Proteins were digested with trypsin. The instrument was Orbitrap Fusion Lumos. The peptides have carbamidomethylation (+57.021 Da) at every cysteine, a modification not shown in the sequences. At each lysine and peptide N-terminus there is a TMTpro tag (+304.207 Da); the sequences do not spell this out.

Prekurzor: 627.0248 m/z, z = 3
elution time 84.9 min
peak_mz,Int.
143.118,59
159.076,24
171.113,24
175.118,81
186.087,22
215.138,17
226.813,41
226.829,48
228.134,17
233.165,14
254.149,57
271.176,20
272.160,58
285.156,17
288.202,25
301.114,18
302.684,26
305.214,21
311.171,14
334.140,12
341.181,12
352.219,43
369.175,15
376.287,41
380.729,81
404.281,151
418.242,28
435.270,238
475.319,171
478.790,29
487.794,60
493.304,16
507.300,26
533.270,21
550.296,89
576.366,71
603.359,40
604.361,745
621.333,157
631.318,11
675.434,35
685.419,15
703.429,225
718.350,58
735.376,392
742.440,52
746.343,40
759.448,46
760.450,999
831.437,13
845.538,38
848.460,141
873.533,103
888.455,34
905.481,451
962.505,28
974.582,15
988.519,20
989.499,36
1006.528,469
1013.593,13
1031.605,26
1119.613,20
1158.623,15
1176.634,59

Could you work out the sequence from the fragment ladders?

A precursor at m/z 627.0248 with charge 3+ means a neutral mass of 1878.053 Da.

Series: y; read from: C-terminus; start: water plus a proton (19.018):
y1 175.118: +156.100 = R
y2 288.202: +113.084 = L/I
y3 435.270: +147.068 = F
y4 550.296: +115.026 = D
y5 621.333: +71.037 = A
y6 735.376: +114.043 = N
y7 848.460: +113.084 = L/I
y8 905.481: +57.021 = G
y9 1006.528: +101.047 = T
y10 1119.613: +113.085 = L/I
y11 1176.634: +57.021 = G
Delta (MH+ - last y): 702.43 = a gap, left open

From a start of one proton (1.007), the b ions read from the N-terminal end:
b1 404.281: +403.274 = V with the terminal +304.21
b2 475.319: +71.038 = A
b3 604.361: +129.042 = E
b4 703.429: +99.068 = V
b5 760.450: +57.021 = G
b6 873.533: +113.083 = L/I
b7 974.582: +101.049 = T
b8 1031.605: +57.023 = G

Matched peptide: VAEVGITGLNADFLR. Calculated mass: 1878.054 Da. The steps do not tell L from I, so the letters chosen there are not shown by the ladders.

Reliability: 99%
Peak assignments: 143.118 int GI-CO, 159.076 int TG, 171.113 int GI, 175.118 y1, 186.087 int NA, 215.138 int IT, 228.134 int LN, 254.149 int GIT-H2O, 271.176 y2-NH3, 272.160 int GIT, 285.156 int GLN, 288.202 y2, 301.114 int NAD, 305.214 cleaved tag, 311.171 y5++, 334.140 int ADF, 376.287 a1, 404.281 b1, 418.242 y3-NH3, 435.270 y3, 475.319 b2, 533.270 y4-NH3, 550.296 y4, 576.366 a3, 604.361 b3, 621.333 y5, 675.434 a4, 685.419 b4-H2O, 703.429 b4, 718.350 y6-NH3, 735.376 y6, 742.440 b5-H2O, 760.450 b5, 831.437 y7-NH3, 845.538 a6, 848.460 y7, 873.533 b6, 888.455 y8-NH3, 905.481 y8, 974.582 b7, 988.519 y9-H2O, 989.499 y9-NH3, 1006.528 y9, 1013.593 b8-H2O, 1031.605 b8, 1119.613 y10, 1158.623 y11-H2O, 1176.634 y11